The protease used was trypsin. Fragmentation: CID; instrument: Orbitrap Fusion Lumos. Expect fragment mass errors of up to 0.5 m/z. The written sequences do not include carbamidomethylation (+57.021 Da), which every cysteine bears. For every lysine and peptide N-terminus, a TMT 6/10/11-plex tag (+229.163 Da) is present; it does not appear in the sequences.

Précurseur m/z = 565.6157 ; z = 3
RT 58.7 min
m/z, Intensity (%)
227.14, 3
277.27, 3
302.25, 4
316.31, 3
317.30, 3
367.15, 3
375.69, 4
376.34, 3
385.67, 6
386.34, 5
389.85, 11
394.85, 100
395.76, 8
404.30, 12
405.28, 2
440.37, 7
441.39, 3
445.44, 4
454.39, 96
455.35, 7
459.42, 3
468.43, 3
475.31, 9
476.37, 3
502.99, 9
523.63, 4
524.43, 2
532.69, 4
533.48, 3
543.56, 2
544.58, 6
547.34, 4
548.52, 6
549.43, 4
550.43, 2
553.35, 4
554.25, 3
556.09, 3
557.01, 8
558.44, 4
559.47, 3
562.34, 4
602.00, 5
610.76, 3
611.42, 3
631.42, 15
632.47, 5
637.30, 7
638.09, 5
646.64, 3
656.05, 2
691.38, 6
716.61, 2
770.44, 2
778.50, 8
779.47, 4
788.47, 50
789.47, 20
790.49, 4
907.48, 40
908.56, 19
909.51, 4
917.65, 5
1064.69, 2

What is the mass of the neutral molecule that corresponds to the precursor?
1693.825 Da [(m/z − 1.00728) × 3].

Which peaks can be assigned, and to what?
m/z 404.30: y4
m/z 475.31: y5
m/z 562.34: y6
m/z 691.38: y7
m/z 788.47: y8
m/z 394.85: y8++
m/z 459.42: y9++
m/z 1064.69: y10
m/z 468.43: b2
m/z 631.42: b3
m/z 778.50: b4
m/z 389.85: b4++
m/z 907.48: b5
m/z 454.39: b5++
m/z 502.99: b6++
m/z 440.37: a2
m/z 405.28: y4 M+1
m/z 476.37: y5 M+1
m/z 632.47: b3 M+1
m/z 779.47: b4 M+1
m/z 789.47: y8 M+1
m/z 908.56: b5 M+1

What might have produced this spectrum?
1. HTYFEPESASAAR | 0.99

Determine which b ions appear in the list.
b2, b3, b4, b5 and b6.